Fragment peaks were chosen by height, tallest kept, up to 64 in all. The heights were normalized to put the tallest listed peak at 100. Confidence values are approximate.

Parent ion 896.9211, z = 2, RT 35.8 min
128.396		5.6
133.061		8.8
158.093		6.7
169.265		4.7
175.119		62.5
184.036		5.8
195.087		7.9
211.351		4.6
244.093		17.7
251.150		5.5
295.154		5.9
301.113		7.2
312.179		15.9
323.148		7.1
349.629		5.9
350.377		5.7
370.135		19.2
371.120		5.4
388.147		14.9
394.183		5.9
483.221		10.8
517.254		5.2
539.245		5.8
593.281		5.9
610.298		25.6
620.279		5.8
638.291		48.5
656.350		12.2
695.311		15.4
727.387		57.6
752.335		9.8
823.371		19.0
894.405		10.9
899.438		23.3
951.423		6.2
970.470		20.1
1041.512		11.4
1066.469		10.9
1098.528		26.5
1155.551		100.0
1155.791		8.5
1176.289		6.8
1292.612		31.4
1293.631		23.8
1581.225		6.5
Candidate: DQGSLHGGAAGDAGSTVHR
Confidence: 99%
PTMs: none
Molecular formula: C71H113N27O28
Theoretical neutral mass: 1791.8248 Da
Error: +1.6 ppm
Intensity explained: 85%
Bond coverage: 14 of 18
Organism: Leishmania tarentolae
Observed mass: 1791.828 Da
Peak assignments: 1155.551 (y13); 175.119 (y1); 727.387 (y7); 638.291 (b6); 1292.612 (y14); 1098.528 (y12); 610.298 (a6); 899.438 (y9); 970.470 (y10); 370.135 (b4-H2O); 823.371 (b9); 244.093 (b2); 312.179 (y2); 695.311 (b7); 388.147 (b4); 656.350 (y6); 1041.512 (y11); 1066.469 (b12); 894.405 (b10); 483.221 (b5-H2O); 752.335 (b8); 195.087 (internal HG); 301.113 (b3); 323.148 (internal HGGA); 158.093 (y1-NH3); 951.423 (b11); 295.154 (y2-NH3); 620.279 (b6-H2O); 251.150 (internal LH); 371.120 (b4-NH3)

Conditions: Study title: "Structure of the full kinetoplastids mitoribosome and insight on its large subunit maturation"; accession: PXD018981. Species listed for the study: Leishmania tarentolae and Trypanosoma cruzi cruzi. Proteins were proteolysed with trypsin. Instrument used: Q Exactive. Fragmentation used: HCD.